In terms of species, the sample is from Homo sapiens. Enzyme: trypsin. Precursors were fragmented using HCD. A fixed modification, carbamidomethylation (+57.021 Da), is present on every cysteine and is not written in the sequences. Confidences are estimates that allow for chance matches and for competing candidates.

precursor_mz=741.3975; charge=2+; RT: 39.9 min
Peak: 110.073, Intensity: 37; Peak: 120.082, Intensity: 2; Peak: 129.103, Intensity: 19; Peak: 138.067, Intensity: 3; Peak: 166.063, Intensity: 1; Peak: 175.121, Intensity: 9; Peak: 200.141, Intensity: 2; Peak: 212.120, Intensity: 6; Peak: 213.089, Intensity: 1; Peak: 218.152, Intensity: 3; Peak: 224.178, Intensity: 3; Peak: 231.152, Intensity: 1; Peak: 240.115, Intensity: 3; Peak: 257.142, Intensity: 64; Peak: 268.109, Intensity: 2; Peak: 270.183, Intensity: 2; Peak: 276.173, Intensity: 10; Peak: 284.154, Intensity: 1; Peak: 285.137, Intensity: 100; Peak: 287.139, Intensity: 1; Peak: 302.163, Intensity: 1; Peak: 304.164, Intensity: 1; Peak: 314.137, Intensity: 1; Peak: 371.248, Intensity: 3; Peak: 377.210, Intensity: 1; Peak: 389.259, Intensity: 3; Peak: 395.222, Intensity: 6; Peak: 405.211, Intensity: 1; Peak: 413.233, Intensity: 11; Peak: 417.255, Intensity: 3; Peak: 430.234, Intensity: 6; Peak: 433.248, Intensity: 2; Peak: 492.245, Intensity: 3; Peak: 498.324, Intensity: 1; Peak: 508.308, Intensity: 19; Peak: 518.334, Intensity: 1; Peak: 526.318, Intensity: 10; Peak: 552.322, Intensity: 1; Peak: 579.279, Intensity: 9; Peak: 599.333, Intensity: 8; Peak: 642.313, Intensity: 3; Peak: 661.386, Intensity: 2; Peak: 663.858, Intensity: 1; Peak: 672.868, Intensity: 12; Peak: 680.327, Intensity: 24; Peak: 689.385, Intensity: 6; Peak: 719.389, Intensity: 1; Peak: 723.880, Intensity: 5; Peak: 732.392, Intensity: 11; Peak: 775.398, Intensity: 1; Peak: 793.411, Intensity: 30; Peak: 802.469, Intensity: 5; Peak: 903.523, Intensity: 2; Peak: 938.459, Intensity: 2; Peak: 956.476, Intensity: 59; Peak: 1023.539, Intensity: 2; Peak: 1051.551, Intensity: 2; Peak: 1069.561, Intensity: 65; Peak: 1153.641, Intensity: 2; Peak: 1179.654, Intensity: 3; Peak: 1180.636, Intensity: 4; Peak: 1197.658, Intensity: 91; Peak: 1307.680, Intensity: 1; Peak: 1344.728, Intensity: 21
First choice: HFKLYLTSSTER
Certainty: 99%
Calculated mass: 1480.7674 Da
Precursor error: +8.8 ppm
Bonds covered: 11 of 11
Source protein: Disintegrin and metalloproteinase domain-containing protein 17 (ADAM17, P78536)
Position in protein: 78-89
Neutral mass: 1480.780 Da
Residues the ladder does not order: none
Annotated peaks: 110.073 = H immonium; 120.082 = F immonium; 175.121 = y1; 257.142 = a2; 276.173 = FK internal; 285.137 = b2; 287.139 = y2-NH3; 304.164 = y2; 389.259 = FKL internal; 395.222 = b3-H2O; 405.211 = y3; 413.233 = b3; 492.245 = y4; 498.324 = a4; 508.308 = b4-H2O; 518.334 = KLYL internal; 526.318 = b4; 552.322 = FKLY internal; 579.279 = y5; 599.333 = y10++; 661.386 = a5; 663.858 = y11-H2O++; 672.868 = y11++; 680.327 = y6; 689.385 = b5; 732.392 = p-H2O++; 775.398 = y7-H2O; 793.411 = y7; 802.469 = b6; 903.523 = b7; 938.459 = y8-H2O; 956.476 = y8; 1051.551 = y9-H2O; 1069.561 = y9; 1179.654 = y10-H2O; 1180.636 = y10-NH3; 1197.658 = y10; 1307.680 = b11; 1344.728 = y11